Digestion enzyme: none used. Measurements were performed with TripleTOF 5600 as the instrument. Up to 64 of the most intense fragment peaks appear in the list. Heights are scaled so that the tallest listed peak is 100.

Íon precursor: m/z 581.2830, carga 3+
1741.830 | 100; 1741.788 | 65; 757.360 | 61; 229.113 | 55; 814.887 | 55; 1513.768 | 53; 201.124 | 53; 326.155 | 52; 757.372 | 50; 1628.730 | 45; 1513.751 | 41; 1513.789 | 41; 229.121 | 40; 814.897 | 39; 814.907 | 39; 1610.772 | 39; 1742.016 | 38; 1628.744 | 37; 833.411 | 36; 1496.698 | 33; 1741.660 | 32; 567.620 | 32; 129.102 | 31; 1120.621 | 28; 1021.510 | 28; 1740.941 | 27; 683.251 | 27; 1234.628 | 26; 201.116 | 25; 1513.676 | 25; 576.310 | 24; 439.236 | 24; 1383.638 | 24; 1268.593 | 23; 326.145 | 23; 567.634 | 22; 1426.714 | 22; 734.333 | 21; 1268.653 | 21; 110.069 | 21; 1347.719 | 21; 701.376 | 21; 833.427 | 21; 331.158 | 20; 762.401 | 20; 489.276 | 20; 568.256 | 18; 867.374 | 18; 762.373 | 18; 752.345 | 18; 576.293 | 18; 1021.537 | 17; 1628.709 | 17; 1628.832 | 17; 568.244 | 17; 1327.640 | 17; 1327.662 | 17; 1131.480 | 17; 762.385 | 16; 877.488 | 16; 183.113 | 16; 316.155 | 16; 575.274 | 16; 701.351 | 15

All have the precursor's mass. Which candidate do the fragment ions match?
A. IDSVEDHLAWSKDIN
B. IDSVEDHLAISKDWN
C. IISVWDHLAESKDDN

IDSVEDHLAWSKDIN, listed as A. Count the b and y ions that match: 13 for A, 10 for B and 2 for C.

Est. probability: 99%
What each peak is:
m/z 1741.83: precursor
m/z 814.89: y(14)++
m/z 201.12: a(2)
m/z 757.37: y(13)++
m/z 1513.75: y(13)
m/z 229.12: b(2)
m/z 1610.77: y(14)-H2O
m/z 1628.74: y(14)
m/z 833.41: y(7)
m/z 1496.70: b(13)
m/z 1426.71: y(12)
m/z 110.07: imm H
m/z 331.16: SKD internal
m/z 489.28: y(4)
m/z 762.37: y(6)
m/z 576.29: y(5)
m/z 1327.64: y(11)
m/z 316.16: b(3)
m/z 575.27: precursor-H2O+++